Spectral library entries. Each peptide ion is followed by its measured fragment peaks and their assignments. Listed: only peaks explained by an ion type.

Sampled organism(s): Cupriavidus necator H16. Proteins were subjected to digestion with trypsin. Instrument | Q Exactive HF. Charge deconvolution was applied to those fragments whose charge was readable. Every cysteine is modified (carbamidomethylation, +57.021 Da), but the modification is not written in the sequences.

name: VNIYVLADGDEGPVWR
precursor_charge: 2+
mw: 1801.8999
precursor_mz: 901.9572
idx | mass | Intensity [%] | label
:--- | :--- | :--- | :---
1 | 214.119 | 100 | b2
2 | 1214.578 | 41 | y11
3 | 327.203 | 37 | b3
4 | 1101.497 | 35 | y10
5 | 915.439 | 20 | y8
6 | 136.076 | 18 | imm Y
7 | 175.120 | 18 | y1
8 | 743.388 | 18 | y6
9 | 1313.638 | 16 | y12
10 | 1030.454 | 16 | y9
11 | 614.340 | 15 | y5
12 | 263.138 | 14 | int(YV)
13 | 391.196 | 13 | int(NIY)
14 | 490.267 | 13 | b4
15 | 1476.704 | 10 | y13
16 | 277.154 | 10 | int(IY)
17 | 228.134 | 10 | int(NI)
18 | 376.222 | 9 | int(IYV)
19 | 200.139 | 9 | int(NI-CO)
20 | 589.332 | 7 | b5
21 | 197.092 | 6 | b2-NH3
22 | 361.196 | 6 | y2
23 | 473.237 | 6 | b4-NH3
24 | 235.142 | 5 | int(YV-CO)
25 | 299.206 | 5 | a3
26 | 186.125 | 4 | a2
27 | 462.270 | 4 | a4
Posterior probability: 99%

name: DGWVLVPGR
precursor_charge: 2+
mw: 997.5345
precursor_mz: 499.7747
idx | mass | Intensity [%] | label
:--- | :--- | :--- | :---
1 | 159.092 | 100 | imm W
2 | 541.346 | 42 | y5
3 | 640.414 | 25 | y6
4 | 329.193 | 21 | y3
5 | 428.264 | 17 | y4
6 | 175.119 | 16 | y1
7 | 359.136 | 14 | b3
8 | 312.166 | 12 | y3-NH3
9 | 458.202 | 5 | b4
10 | 341.125 | 5 | b3-H2O
11 | 331.139 | 5 | a3
12 | 213.159 | 5 | int(VL)
13 | 430.208 | 4 | a4
14 | 173.055 | 3 | b2
15 | 185.165 | 2 | int(VL-CO)
16 | 244.110 | 2 | int(GW)
17 | 145.062 | 2 | a2
Posterior probability: 99%

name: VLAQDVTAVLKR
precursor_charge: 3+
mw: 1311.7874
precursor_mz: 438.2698
idx | mass | Intensity [%] | label
:--- | :--- | :--- | :---
1 | 185.165 | 100 | a2
2 | 687.451 | 46 | y6
3 | 901.547 | 44 | y8
4 | 175.119 | 32 | y1
5 | 200.103 | 30 | int(AQ)
6 | 213.160 | 25 | b2
7 | 315.131 | 24 | int(AQD)
8 | 586.405 | 19 | y5
9 | 157.134 | 16 | int(LA-CO)
10 | 101.072 | 14 | imm Q
11 | 416.300 | 11 | y3
12 | 515.369 | 10 | y4
13 | 244.093 | 10 | int(QD)
14 | 786.522 | 10 | y7
15 | 171.113 | 6 | int(AV)
16 | 185.129 | 5 | int(LA)
17 | 272.162 | 5 | int(VTA)
18 | 303.213 | 5 | y2
19 | 143.117 | 5 | int(AV-CO)
Posterior probability: 99%